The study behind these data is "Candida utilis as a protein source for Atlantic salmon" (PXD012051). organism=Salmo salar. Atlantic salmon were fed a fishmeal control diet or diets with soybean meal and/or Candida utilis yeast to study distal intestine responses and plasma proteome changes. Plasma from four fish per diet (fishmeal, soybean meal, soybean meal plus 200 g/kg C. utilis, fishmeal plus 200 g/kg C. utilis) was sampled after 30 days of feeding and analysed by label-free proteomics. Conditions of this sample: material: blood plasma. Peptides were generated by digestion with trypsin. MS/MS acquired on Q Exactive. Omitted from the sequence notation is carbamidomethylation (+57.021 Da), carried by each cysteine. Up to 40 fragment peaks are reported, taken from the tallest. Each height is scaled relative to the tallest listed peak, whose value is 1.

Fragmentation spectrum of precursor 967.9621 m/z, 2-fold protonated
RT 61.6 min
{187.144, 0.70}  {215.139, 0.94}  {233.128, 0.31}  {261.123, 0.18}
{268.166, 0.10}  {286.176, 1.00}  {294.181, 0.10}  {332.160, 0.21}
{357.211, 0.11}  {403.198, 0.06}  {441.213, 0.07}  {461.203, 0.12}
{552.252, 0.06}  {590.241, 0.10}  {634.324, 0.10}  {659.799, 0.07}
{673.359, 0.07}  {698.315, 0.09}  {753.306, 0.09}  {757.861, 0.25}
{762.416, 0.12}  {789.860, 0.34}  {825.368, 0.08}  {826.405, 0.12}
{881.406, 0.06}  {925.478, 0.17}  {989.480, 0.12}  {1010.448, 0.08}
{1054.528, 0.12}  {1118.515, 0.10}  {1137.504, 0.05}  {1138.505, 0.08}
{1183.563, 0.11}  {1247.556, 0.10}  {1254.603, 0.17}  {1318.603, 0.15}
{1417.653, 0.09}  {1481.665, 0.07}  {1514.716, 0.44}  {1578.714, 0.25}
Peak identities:
- y2 +FK, 294.181
- y3 +M[Oxidation], 441.213
- y5 +EQ, 698.315
- y6 +K, 826.405
- y7 +Y, 989.480
- y8 +E, 1118.515
- y9 +E, 1247.556
- y10 +A, 1318.603
- y10(2+), 659.799
- y11 +Y, 1481.665
- y12 +P, 1578.714
- y12(2+), 789.860
- y13(2+) +A, 825.368
- b2 +TL, 215.139
- b3 +A, 286.176
- b4 +A, 357.211
- y4-17, 552.252
- y6-64, 762.416
- y7-64, 925.478
- y9-64, 1183.563
- y10-64, 1254.603
- y11-64, 1417.653
- y12-64, 1514.716
- y12-64(2+), 757.861
- b3-18, 268.166
- a2, 187.144
- int(PY-28), 233.128
- int(PY), 261.123
- int(APY), 332.160
- int(AAPY), 403.198
- int(PYAE), 461.203
- int(PYAEE), 590.241
- int(PYAEEY), 753.306
Peptide: TLAAPYAEEYKEQM[Oxidation]FK
Confidence in the match: 99%
Modified residues: oxidation on M14
Elemental formula: C88H131N19O28S
Monoisotopic mass: 1933.9132 Da
Precursor mass error: -1.8 ppm
Explained intensity: 93%
Observed mass: 1933.910 Da
Order not shown by the fragments: T1-L2, E12-Q13, F15-K16